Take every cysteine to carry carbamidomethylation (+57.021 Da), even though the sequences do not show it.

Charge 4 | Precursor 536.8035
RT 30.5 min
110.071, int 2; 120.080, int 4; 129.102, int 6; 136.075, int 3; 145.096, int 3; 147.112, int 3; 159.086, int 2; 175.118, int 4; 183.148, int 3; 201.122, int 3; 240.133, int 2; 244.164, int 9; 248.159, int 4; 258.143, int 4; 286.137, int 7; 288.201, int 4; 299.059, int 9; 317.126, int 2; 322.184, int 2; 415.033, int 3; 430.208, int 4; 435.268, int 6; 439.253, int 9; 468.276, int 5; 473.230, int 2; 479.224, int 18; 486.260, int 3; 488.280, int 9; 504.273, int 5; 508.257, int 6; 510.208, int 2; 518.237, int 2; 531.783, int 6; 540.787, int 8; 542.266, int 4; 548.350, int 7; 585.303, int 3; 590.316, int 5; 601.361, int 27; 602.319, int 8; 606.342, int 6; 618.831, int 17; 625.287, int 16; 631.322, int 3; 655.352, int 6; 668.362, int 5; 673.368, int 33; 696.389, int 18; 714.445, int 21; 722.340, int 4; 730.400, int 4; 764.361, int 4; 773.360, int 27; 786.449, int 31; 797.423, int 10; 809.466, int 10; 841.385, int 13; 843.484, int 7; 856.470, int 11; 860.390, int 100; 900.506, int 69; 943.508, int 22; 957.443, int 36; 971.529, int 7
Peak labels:
147.112 y1 +K
248.159 y2 +T
606.342 y6
856.470 y8 +HL
943.508 y9 +S
540.787 y10 2+ +H
590.316 y11 2+ +V
618.831 y12 2+ +G
668.362 y13 2+ +V
258.143 b2 +KE
468.276 b4 +PL
696.389 b6 +LD
809.466 b7 +L
601.361 b11 2+
129.102 y1-H2O
531.783 y10-H2O 2+
240.133 b2-H2O
439.253 PLLD internal
110.071 H immonium
Match: KEPLLDLVGVHSHLGSTITK 0.99
Precursor error: -7.1 ppm; Share of listed intensity explained: 24%; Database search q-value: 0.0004; Neutral mass: 2143.185 Da

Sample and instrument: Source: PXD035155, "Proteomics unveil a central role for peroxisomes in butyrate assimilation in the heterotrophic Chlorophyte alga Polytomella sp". The specimen is from Polytomella sp. SAG 198.80. Proteolysis was carried out with trypsin. Analysis was carried out on Q Exactive HF.